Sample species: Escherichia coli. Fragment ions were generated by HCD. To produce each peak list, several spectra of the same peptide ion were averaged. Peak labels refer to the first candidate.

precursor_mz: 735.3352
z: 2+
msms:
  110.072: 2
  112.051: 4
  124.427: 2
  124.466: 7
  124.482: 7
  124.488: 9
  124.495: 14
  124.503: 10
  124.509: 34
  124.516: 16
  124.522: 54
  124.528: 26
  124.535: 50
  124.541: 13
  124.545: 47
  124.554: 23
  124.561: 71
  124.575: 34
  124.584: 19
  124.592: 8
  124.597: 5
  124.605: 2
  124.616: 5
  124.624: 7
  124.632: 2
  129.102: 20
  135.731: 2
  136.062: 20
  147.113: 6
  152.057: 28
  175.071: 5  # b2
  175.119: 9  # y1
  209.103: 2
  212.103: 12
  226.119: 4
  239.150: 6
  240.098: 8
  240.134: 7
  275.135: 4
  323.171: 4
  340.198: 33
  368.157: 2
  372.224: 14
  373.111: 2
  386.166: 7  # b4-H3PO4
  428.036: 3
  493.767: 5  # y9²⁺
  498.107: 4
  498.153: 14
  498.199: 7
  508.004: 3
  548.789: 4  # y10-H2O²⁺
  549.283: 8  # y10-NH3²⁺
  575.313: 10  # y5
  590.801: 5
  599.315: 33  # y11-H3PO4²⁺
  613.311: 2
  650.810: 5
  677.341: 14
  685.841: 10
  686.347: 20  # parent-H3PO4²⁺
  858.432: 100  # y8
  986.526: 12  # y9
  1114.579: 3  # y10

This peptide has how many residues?
13 amino acid residues.

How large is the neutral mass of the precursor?
Neutral mass = 2 × (m/z − 1.00728) = 1468.656 Da.

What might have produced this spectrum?
SST(+79.97)QKPADVTAER
Assignment confidence: strong
Other possibilities: S(+79.97)STQKPADVTAER - very weak
The site of the modification is ambiguous.

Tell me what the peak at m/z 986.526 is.
That's y9 at m/z 986.526, in other words the last 9 residues (KPADVTAER), charge 1+.